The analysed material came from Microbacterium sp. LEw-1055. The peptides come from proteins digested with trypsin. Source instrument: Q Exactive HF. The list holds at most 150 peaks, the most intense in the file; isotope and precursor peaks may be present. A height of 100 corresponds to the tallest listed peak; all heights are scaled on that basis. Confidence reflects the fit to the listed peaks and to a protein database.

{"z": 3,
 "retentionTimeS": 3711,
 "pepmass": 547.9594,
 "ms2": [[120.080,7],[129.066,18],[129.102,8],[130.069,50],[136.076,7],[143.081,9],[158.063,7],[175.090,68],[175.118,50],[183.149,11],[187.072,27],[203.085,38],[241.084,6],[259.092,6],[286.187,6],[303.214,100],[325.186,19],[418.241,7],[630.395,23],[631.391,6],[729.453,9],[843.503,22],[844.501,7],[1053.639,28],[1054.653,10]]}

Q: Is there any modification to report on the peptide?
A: No modifications to list.

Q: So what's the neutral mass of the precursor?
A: 1640.856 Da, which is the difference m/z − 1.00728 multiplied by 3.

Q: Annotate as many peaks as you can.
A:
- y1, 175.118
- y2, 303.214
- y3, 418.241
- y5, 630.395
- y6, 729.453
- y7, 843.503
- y9, 1053.639
- b2, 203.085
- y2-NH3, 286.187
- a2, 175.090
- int AG, 129.066
- int AA, 143.081
- int GE, 187.072
- int EE-H2O, 241.084
- int EE, 259.092
- int PLN, 325.186
- y7 M+1, 844.501

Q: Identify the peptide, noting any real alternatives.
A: MAAGEEPLNVVIDKR (confidence 99%)

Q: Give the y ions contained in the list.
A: y1, y2, y3, y5, y6, y7 and y9.

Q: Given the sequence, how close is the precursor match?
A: Calculated m/z 547.9591 implies an error of +0.5 ppm.

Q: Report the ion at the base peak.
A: mz=303.214; ion=y2; description=the last 2 residues (KR), charge 1+

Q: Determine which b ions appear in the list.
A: b2.